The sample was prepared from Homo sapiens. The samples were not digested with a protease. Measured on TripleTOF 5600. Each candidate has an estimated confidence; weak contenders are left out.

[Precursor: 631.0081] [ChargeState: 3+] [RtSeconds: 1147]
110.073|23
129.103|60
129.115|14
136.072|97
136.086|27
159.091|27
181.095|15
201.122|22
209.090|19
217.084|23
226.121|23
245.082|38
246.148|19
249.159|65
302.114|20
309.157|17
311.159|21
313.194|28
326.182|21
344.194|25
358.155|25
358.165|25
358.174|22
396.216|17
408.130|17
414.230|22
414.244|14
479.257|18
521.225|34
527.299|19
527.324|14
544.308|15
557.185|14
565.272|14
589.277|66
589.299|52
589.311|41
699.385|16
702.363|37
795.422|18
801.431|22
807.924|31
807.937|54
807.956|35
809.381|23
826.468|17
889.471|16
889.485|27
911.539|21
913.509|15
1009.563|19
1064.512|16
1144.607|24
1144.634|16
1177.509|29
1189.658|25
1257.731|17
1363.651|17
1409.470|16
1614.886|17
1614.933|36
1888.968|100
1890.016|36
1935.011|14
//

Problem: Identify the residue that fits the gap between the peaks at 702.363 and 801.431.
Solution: The gap comes to 99.068. The residue that fits is valine (V), residue mass 99.068.

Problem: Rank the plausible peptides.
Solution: IYDEILQSKVLPSKEE (99%)

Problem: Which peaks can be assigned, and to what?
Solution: y5 = 589.28, y6 = 702.36, y7 = 801.43, y10 = 1144.63, y11 = 1257.73, y14 = 1614.89, y14 2+ = 807.94, y15 2+ = 889.47, b4 = 521.23, b10 = 1189.66, b14 = 1614.93, b14 2+ = 807.96, y8-H2O = 911.54, a2 = 249.16, internal PSK = 313.19, internal QSK-H2O = 326.18, internal QSK = 344.19, internal DEI = 358.17

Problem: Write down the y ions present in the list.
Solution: y5, y6, y7, y10, y11, y14 and y15.

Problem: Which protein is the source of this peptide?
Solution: SLAM family member 5 (CD84, Q9UIB8), residues 295 to 310.